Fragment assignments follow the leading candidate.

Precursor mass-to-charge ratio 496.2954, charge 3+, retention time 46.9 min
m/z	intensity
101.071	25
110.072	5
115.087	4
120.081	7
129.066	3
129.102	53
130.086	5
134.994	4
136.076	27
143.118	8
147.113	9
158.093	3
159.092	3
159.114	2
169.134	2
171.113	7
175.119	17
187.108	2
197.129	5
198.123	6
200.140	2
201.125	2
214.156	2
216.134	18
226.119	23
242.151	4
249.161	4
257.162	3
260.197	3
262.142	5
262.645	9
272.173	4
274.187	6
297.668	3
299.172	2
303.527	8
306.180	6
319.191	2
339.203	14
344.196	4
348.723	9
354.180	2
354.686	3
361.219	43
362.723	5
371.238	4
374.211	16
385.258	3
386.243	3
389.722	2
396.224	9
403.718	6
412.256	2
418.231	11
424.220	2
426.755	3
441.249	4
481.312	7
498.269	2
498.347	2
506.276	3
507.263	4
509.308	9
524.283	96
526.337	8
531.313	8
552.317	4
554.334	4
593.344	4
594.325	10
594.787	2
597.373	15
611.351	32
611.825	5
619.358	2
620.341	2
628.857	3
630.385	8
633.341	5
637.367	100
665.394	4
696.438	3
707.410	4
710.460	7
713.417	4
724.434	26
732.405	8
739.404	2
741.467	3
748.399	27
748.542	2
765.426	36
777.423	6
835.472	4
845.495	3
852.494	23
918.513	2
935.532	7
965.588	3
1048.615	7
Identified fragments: 129.10 is y1-H2O, 597.37 is b7, 418.23 is y4, 509.31 is b6-NH3, 147.11 is y1, 531.31 is y5, 630.39 is y6, 526.34 is b6, 710.46 is b8, 777.42 is y7, 130.09 is y1-NH3, 262.14 is y2
Candidate: KIVGGAAIM(+15.99)VLGVDK
Confidence in the match: 0.90
Mods: oxidation on M9
Molecular formula: C66H119N17O19S
Intensity explained: 15%
Bond coverage: 8 of 14
Measured neutral mass: 1485.864 Da
Order not shown by the fragments: K1-A6, G12-V13

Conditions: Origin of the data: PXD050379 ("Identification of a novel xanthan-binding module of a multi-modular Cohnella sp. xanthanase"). The sample derives from Cohnella sp. Recorded for this sample: strain: 56 VKM B-36720; genome: JAZDQE000000000; material: culture supernatant (secretome); extract: in-gel tryptic digest. Proteins were proteolysed with trypsin. Instrument used: Q Exactive HF. Fragmentation used: HCD.